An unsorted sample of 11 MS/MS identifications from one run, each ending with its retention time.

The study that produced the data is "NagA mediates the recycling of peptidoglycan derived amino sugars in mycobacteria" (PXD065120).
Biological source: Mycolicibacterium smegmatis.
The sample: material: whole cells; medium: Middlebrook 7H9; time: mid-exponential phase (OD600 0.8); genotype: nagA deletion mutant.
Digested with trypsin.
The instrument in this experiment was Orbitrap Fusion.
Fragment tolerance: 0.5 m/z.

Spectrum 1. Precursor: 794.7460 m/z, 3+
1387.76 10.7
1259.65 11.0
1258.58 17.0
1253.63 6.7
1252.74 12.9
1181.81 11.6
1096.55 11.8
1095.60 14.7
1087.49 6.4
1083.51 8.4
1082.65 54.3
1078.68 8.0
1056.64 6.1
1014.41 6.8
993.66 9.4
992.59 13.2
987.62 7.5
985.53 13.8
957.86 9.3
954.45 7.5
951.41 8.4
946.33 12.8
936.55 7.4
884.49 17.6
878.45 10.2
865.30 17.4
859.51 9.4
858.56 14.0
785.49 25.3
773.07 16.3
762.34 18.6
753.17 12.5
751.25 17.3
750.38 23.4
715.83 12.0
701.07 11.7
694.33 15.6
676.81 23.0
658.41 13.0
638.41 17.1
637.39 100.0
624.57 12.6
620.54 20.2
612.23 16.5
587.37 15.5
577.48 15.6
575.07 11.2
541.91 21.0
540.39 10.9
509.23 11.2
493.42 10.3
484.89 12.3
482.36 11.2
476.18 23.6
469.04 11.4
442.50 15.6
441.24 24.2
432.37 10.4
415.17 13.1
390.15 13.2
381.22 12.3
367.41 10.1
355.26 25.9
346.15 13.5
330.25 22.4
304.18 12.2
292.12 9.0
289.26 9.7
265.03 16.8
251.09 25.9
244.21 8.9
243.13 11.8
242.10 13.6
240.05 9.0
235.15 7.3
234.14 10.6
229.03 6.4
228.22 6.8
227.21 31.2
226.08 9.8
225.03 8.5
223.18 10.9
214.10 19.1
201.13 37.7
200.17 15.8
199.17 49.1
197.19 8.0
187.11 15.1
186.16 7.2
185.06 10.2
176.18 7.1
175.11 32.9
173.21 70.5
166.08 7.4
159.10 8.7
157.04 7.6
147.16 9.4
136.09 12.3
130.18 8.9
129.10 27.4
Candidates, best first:
#1 IIQISSM(ox)GGQVAVPTHSAYHAAK [0.99]
Annotated peaks:
  129.10 y1-H2O
  136.09 immonium Y
  147.16 y1
  199.17 a2
  201.13 y2-NH3
  227.21 b2
  289.26 y3
  355.26 b3
  493.42 y9^2
  541.91 y10^2
  676.81 y13^2 or y20^3
  884.49 y8
  957.86 y19^2
  985.53 y9
  1078.68 y21^2
  1082.65 y10
  1083.51 y10 M+1
  1181.81 y11
  1252.74 y12
  1253.63 y12 M+1
Retention time: 37.8 min

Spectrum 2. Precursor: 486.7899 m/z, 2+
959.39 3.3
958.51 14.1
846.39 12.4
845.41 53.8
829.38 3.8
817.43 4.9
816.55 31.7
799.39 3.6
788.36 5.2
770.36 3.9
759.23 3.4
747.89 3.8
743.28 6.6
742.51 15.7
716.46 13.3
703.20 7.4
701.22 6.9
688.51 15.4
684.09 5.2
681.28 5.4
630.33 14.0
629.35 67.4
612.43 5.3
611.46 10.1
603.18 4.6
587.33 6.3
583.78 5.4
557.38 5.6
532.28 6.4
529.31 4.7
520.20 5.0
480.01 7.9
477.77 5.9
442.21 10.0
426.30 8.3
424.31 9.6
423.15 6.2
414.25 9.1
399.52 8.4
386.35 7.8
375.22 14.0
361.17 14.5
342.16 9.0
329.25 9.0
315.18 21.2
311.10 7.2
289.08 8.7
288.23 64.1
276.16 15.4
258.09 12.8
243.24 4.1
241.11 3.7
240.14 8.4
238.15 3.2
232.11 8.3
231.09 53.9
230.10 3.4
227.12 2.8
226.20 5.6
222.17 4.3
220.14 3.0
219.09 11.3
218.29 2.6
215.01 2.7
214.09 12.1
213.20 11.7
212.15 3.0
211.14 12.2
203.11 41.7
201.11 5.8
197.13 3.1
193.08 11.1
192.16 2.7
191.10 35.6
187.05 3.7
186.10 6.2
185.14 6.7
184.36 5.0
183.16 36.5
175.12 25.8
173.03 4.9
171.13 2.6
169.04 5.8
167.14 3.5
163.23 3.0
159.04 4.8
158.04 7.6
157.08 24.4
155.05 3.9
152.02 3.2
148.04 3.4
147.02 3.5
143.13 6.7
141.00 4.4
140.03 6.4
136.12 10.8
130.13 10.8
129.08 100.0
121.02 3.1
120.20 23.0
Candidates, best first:
#1 GVGATVLVEK [0.99]
Annotated peaks:
  129.08 a2
  147.02 y1
  157.08 b2
  214.09 b3
  258.09 y2-H2O
  276.16 y2
  375.22 y3
  386.35 b5
  587.33 y5
  688.51 y6
  816.55 y8
  817.43 y8 M+1
Retention time: 35.4 min

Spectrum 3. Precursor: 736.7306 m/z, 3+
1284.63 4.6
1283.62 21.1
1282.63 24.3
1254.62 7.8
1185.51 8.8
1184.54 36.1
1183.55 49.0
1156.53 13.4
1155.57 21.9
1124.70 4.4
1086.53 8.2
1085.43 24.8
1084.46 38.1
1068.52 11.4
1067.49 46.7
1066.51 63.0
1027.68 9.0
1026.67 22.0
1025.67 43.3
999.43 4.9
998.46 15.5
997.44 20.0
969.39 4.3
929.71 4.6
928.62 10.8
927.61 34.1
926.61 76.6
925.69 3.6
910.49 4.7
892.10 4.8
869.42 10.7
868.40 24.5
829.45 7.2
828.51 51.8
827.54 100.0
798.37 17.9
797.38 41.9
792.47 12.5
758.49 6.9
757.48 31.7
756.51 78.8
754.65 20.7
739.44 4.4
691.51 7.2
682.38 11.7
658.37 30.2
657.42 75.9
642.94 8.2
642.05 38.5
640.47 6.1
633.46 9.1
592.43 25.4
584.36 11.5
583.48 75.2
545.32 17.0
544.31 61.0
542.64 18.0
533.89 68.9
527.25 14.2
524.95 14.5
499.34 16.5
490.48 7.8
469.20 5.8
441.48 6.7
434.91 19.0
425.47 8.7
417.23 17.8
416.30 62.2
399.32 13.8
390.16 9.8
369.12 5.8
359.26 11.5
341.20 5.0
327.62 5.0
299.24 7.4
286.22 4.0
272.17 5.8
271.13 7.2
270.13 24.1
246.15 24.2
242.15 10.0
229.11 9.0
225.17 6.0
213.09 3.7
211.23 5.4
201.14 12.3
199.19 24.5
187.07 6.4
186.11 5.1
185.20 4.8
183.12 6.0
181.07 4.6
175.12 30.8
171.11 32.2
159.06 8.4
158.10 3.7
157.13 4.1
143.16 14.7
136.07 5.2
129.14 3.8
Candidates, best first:
#1 RYFNTDAESVVVAVLQGLAR [0.99]
Annotated peaks:
  129.14 a1
  136.07 immonium Y
  157.13 y1-H2O
  175.12 y1
  229.11 y2-NH3
  246.15 y2
  341.20 y3-H2O
  359.26 y3
  399.32 b6^2 or y4-NH3
  416.30 y4
  417.23 y4 M+1
  434.91 b7^2
  499.34 b8^2
  527.25 y5-NH3
  544.31 y5
  545.32 y5 M+1
  583.48 b10-H2O^2
  592.43 b10^2
  640.47 y6-NH3
  642.05 b11^2
  657.42 y6
  658.37 y6 M+1
  682.38 b5
  691.51 b12^2
  739.44 y7-NH3
  756.51 y7
  757.48 y7 M+1
  797.38 b6
  798.37 b6 M+1
  827.54 y8
  828.51 y8 M+1
  868.40 b7
  869.42 b7 M+1
  925.69 b17^2
  926.61 y9
  927.61 y9 M+1
  997.44 b8
  998.46 b8 M+1
  1025.67 y10
  1066.51 b9-H2O
  1067.49 b9-H2O M+1
  1084.46 b9
  1085.43 b9 M+1
  1124.70 y11
  1183.55 b10
  1184.54 b10 M+1
  1282.63 b11
  1283.62 b11 M+1
Retention time: 106.7 min

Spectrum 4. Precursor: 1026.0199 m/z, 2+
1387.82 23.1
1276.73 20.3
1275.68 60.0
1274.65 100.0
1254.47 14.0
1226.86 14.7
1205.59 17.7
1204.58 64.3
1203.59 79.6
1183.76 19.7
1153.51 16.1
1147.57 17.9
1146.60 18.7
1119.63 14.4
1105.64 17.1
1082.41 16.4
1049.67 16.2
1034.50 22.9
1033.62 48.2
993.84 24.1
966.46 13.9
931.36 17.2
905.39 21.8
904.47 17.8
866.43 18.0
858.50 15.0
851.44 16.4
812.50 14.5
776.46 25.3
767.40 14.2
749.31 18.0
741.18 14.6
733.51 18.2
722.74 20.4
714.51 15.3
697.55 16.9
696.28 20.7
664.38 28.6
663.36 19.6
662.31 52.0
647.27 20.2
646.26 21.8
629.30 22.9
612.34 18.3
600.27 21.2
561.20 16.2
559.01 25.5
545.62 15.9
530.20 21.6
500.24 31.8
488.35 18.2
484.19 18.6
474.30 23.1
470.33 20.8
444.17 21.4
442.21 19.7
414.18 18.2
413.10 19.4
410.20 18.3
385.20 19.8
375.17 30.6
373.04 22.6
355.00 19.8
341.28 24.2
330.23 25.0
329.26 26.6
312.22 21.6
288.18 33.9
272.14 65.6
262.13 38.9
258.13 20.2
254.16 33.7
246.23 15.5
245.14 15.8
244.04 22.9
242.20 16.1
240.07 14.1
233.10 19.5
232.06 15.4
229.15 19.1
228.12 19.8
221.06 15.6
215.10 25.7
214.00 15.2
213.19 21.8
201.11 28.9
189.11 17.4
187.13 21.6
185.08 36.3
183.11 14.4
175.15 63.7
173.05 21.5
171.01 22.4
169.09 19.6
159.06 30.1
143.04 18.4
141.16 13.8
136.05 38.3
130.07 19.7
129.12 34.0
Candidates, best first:
#1 STTLNM(ox)IAGLEEITSGELR [0.99]
Annotated peaks:
  171.01 b2-H2O
  175.15 y1
  189.11 b2
  262.13 a3
  272.14 b3-H2O
  288.18 y2
  375.17 a4
  385.20 b4-H2O
  474.30 y4
  500.24 b5-NH3
  561.20 y5
  646.26 b6-H2O
  662.31 y6
  663.36 y6 M+1
  664.38 b6
  749.31 a7
  904.47 y8
  905.39 b9
  1033.62 y9
  1034.50 y9 M+1
  1146.60 y10
  1203.59 y11
  1204.58 y11 M+1
  1274.65 y12
  1275.68 y12 M+1
  1387.82 y13
Retention time: 97.5 min

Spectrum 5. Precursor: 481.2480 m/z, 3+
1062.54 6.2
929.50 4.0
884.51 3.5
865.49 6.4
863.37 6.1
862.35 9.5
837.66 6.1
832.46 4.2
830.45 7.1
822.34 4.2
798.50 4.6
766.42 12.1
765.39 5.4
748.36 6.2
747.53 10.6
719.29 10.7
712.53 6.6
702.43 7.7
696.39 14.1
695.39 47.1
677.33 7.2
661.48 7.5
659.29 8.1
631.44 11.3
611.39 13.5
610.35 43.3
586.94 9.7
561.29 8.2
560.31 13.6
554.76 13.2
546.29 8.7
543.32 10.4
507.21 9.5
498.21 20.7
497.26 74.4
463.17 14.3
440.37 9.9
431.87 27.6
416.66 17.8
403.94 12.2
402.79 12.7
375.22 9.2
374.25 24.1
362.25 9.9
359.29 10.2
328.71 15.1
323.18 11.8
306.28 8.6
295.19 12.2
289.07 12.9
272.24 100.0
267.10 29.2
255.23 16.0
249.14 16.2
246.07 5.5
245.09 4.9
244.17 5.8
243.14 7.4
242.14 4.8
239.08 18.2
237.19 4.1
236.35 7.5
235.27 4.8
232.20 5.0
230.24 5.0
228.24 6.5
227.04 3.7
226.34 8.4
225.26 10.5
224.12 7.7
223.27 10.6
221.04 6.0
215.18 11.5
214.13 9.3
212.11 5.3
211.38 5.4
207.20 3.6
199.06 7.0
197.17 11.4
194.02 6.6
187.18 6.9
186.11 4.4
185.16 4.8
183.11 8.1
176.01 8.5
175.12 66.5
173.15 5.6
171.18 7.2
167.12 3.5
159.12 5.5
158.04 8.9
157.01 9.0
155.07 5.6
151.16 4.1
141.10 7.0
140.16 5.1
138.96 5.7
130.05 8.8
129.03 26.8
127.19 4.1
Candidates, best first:
#1 HELTVDHIGQHR [0.99]
Annotated peaks:
  175.12 y1
  239.08 a2
  249.14 b2-H2O or y4^2
  267.10 b2
  295.19 y2-NH3
  362.25 b3-H2O
  374.25 y6^2
  416.66 b7^2
  431.87 y7^2
  440.37 y3
  497.26 y4
  498.21 y4 M+1
  610.35 y5
  611.39 y5 M+1
  677.33 b6-H2O
  695.39 b6
  696.39 b6 M+1
  747.53 y6
  748.36 y6 M+1
  832.46 b7
  862.35 y7
  863.37 y7 M+1
  1062.54 y9
Retention time: 22.0 min

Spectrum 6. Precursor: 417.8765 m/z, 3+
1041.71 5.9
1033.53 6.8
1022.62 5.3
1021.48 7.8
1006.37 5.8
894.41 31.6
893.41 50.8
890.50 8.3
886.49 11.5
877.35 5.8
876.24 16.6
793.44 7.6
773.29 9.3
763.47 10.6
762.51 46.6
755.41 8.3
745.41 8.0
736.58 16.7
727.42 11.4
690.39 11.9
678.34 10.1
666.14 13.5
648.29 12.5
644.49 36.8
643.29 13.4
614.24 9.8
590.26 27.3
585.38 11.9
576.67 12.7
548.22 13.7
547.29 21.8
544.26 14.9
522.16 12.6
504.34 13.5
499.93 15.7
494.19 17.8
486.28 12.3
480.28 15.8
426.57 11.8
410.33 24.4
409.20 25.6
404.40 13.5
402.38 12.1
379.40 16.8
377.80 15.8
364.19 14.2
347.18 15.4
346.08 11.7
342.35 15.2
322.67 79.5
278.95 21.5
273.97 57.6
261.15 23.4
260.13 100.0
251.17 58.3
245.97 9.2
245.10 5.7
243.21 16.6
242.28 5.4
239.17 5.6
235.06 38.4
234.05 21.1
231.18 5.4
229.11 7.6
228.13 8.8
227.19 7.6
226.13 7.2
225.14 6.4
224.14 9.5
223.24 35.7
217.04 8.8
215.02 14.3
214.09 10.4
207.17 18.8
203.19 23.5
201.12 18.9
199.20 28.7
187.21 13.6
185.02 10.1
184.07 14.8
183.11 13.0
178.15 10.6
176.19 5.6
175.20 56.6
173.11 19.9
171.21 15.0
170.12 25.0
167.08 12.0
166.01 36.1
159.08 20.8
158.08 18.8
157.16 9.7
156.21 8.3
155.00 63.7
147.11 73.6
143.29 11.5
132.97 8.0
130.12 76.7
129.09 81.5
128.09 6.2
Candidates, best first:
#1 VMNNDRFDLK [0.99]
Annotated peaks:
  129.09 y1-H2O
  147.11 y1
  203.19 a2
  231.18 b2
  242.28 y2-H2O
  243.21 y2-NH3
  260.13 y2
  522.16 y4
  678.34 y5
  793.44 y6
  1021.48 y8
  1022.62 y8 M+1
Retention time: 30.9 min

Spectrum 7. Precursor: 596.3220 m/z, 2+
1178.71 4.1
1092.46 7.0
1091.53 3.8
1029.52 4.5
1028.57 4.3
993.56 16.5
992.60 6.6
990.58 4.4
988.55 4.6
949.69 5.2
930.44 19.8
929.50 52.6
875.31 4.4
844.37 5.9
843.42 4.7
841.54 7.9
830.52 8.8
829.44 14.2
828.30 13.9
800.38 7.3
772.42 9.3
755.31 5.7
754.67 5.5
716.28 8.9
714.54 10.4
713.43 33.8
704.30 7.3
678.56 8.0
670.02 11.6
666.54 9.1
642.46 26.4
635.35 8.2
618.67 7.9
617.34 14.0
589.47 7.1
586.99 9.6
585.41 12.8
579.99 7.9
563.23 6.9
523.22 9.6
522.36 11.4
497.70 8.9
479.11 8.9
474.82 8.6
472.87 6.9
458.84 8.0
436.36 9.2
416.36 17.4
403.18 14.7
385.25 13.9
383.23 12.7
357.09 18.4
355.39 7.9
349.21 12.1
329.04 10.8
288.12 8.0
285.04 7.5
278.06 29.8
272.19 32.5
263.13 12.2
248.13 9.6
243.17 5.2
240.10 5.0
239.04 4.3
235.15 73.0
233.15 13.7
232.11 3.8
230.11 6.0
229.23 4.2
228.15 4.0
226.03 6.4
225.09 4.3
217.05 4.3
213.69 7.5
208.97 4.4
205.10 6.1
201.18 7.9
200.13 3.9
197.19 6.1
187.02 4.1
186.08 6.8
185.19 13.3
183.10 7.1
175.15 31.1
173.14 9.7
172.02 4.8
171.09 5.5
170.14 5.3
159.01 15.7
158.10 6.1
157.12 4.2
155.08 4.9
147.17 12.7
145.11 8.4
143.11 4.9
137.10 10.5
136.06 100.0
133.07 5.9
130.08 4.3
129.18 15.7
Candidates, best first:
#1 YVTDAGPLLSR [0.99]
Annotated peaks:
  157.12 y1-H2O
  158.10 y1-NH3
  175.15 y1
  235.15 a2
  263.13 b2
  479.11 b4
  585.41 y5
  642.46 y6
  704.30 b7
  713.43 y7
  714.54 y7 M+1
  929.50 y9
  1028.57 y10
Retention time: 51.0 min

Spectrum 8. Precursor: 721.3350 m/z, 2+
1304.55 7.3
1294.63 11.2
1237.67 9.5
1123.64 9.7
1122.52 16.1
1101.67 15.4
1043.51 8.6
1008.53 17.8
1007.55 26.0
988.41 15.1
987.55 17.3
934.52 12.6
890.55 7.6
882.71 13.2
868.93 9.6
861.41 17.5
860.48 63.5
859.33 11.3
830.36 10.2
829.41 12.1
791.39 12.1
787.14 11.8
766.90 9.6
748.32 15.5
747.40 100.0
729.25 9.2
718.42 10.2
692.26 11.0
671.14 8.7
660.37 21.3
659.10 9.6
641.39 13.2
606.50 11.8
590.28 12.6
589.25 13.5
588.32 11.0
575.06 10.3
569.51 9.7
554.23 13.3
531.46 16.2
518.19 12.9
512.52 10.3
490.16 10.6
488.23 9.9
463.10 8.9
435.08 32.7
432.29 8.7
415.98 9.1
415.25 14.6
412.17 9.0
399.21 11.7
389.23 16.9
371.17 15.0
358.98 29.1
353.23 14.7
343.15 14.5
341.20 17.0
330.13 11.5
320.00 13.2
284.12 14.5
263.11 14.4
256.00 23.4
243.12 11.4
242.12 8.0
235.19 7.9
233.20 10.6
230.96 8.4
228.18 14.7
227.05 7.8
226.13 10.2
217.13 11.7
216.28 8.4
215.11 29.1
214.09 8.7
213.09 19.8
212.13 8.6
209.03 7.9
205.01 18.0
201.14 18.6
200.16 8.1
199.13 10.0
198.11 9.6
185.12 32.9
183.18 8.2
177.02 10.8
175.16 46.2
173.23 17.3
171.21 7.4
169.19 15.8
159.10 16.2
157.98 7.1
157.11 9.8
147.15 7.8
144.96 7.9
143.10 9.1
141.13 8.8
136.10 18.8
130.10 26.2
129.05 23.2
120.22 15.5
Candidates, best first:
#1 M(ox)GDDFLSATEALR [0.99]
Annotated peaks:
  157.11 y1-H2O
  175.16 y1
  177.02 a2
  205.01 b2
  320.00 b3
  341.20 y3-H2O
  435.08 b4
  488.23 y4
  554.23 a5
  589.25 y5
  660.37 y6
  747.40 y7
  748.32 y7 M+1
  860.48 y8
  861.41 y8 M+1
  1007.55 y9
  1008.53 y9 M+1
  1122.52 y10
  1123.64 y10 M+1
  1237.67 y11
  1294.63 y12
Retention time: 78.5 min

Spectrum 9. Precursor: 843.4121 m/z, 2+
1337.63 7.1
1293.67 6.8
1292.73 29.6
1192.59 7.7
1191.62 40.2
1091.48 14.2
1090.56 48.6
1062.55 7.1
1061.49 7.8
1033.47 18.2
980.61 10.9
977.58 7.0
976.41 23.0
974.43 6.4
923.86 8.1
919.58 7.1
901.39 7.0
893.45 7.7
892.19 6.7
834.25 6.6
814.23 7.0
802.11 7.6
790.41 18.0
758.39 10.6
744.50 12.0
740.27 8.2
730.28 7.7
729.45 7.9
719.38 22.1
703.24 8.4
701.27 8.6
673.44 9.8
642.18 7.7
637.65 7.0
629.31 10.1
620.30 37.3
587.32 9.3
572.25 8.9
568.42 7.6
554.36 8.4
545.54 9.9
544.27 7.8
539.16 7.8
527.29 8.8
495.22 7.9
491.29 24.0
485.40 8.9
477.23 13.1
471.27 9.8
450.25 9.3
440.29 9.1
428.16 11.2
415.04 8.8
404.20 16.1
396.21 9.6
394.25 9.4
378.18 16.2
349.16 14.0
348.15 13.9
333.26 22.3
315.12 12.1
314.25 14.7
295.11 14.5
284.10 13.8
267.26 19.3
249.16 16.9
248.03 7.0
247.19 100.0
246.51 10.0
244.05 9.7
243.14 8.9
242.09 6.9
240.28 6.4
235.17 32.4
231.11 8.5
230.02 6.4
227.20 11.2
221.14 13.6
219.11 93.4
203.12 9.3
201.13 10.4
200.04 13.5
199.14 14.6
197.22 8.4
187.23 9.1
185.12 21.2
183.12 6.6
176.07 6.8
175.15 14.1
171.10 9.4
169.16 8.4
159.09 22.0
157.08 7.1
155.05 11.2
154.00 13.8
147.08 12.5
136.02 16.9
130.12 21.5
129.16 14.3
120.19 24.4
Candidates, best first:
#1 VFFTTGGGEAVESAWK [0.99]
Annotated peaks:
  120.19 immonium F
  129.16 y1-H2O
  130.12 y1-NH3
  147.08 y1
  159.09 immonium W
  219.11 a2
  247.19 b2
  333.26 y2
  394.25 b3
  404.20 y3
  477.23 b4-H2O
  491.29 y4
  495.22 b4
  568.42 a5
  620.30 y5
  719.38 y6
  790.41 y7
  901.39 y8-H2O
  919.58 y8
  976.41 y9
  977.58 y9 M+1
  1033.47 y10
  1090.56 y11
  1091.48 y11 M+1
  1191.62 y12
  1192.59 y12 M+1
  1292.73 y13
  1293.67 y13 M+1
Retention time: 76.4 min

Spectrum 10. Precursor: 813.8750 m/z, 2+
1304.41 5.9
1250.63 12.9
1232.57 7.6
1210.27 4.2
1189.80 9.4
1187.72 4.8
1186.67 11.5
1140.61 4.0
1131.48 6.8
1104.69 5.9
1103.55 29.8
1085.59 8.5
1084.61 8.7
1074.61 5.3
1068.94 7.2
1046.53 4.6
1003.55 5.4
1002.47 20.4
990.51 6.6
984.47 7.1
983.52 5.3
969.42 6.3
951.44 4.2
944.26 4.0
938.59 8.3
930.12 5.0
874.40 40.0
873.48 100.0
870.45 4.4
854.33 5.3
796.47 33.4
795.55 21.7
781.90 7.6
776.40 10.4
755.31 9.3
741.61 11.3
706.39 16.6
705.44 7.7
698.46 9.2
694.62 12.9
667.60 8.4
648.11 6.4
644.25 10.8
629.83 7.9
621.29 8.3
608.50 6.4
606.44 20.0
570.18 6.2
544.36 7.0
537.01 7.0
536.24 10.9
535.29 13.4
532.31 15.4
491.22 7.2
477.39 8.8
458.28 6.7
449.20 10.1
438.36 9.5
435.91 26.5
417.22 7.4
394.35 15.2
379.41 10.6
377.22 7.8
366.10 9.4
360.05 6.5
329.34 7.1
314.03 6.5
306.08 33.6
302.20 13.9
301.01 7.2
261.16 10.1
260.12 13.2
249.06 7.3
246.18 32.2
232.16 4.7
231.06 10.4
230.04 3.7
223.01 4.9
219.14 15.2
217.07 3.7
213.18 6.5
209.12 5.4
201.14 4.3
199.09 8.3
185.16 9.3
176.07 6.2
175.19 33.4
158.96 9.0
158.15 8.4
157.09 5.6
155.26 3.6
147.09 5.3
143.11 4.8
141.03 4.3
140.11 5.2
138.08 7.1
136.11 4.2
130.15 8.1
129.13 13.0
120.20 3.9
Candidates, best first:
#1 SAFAM(ox)TEPAVASSDAR [0.99]
Annotated peaks:
  120.20 immonium F
  157.09 y1-H2O
  158.15 y1-NH3
  175.19 y1
  246.18 y2
  306.08 b3
  377.22 b4
  535.29 y5
  606.44 y6
  705.44 y7
  776.40 y8
  873.48 y9
  874.40 y9 M+1
  984.47 y10-H2O
  1002.47 y10
  1074.61 b11-H2O
  1103.55 y11
  1104.69 y11 M+1
  1232.57 y12-H2O
  1250.63 y12
Retention time: 37.4 min

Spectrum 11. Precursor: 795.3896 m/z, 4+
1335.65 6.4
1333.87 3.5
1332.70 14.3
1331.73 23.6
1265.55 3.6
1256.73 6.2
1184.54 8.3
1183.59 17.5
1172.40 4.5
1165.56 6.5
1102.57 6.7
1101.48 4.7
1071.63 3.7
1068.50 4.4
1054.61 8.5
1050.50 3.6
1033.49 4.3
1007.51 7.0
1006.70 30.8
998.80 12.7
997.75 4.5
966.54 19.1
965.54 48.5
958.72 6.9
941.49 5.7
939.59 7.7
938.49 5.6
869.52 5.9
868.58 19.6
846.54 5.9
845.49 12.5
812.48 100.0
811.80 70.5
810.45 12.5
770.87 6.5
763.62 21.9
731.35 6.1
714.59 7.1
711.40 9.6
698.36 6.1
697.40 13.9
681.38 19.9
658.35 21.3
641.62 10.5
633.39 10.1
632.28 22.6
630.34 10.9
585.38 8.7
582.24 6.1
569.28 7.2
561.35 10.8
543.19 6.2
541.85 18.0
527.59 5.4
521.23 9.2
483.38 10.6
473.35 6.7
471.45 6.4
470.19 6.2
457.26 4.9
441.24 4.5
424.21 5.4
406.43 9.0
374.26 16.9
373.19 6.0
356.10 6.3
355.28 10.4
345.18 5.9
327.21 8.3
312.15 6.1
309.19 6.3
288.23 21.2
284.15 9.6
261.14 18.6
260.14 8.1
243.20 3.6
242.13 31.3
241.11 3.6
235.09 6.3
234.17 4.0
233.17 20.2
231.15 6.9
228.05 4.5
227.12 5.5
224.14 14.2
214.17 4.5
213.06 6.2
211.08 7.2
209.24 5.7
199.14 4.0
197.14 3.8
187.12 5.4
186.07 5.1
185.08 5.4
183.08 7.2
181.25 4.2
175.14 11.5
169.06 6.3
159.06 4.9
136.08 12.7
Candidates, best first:
#1 VPVSDAQLEEDPYLPPYYHPGPEAPEIR [0.99]
Annotated peaks:
  136.08 immonium Y
  175.14 y1
  197.14 b2
  288.23 y2
  355.28 a4
  406.43 y7^2
  483.38 y9^2
  541.85 y14^3
  569.28 b6
  585.38 y5
  697.40 b7
  698.36 b7 M+1
  763.62 y13^2
  810.45 b8
  811.80 y14^2
  868.58 y8 or y15^2
  939.59 b9
  965.54 y9
  966.54 y9 M+1
  998.80 y17^2
  1050.50 b10-H2O
  1068.50 b10
  1102.57 y10
  1165.56 b11-H2O
  1183.59 b11
Retention time: 83.3 min